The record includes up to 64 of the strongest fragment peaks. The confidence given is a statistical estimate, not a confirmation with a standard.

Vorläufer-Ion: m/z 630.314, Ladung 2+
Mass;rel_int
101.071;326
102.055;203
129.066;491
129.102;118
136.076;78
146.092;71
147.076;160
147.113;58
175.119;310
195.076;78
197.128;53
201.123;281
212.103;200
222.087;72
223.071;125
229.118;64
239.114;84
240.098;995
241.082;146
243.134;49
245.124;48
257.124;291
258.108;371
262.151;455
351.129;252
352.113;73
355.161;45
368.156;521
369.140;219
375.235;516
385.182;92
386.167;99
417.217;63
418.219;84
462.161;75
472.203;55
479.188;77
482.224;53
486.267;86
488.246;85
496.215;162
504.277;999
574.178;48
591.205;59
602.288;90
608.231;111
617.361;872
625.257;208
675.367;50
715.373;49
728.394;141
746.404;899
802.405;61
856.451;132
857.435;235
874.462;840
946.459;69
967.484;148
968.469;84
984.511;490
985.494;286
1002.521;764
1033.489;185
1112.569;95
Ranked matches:
  EQQQEIELSR (99%)
Mods: none; Monoisotopic mass: 1258.6153 Da; Explained intensity: 76%; Cleavages seen: 8 of 9; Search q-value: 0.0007; Measured neutral mass: 1258.613 Da; Residues the ladder does not order: E1-Q2
Annotation: y4 (504.277), b2-H2O (240.098), y6 (746.404), y5 (617.361), y7 (874.462), y8 (1002.521), b3-H2O (368.156), y3 (375.235), y8-H2O (984.511), y2 (262.151), b2 (258.108), imm(Q) (101.071), y1 (175.119), int QQ (257.124), y8-NH3 (985.494), int LS (201.123), y7-NH3 (857.435), b3-NH3 (369.140), b5-H2O (625.257), a1 (102.055), b4-H2O (496.215), b2-NH3 (241.082), y6-H2O (728.394), y7-H2O (856.451), b3 (386.167), y9-H2O (1112.569), int QQQ (385.182), y4-H2O (486.267), int EI (243.134), y2-NH3 (245.124)

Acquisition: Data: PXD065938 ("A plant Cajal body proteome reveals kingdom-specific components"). The analysed material came from Nicotiana benthamiana. Experimental condition: material: leaf; extract: streptavidin-enriched biotinylated proteins; treatment: biotin labelling; method: Q Exactive HF, top7; pooled peak list. Digestion enzyme: trypsin. Fragment peaks have been charge-reduced to 1+ wherever their charge could be determined.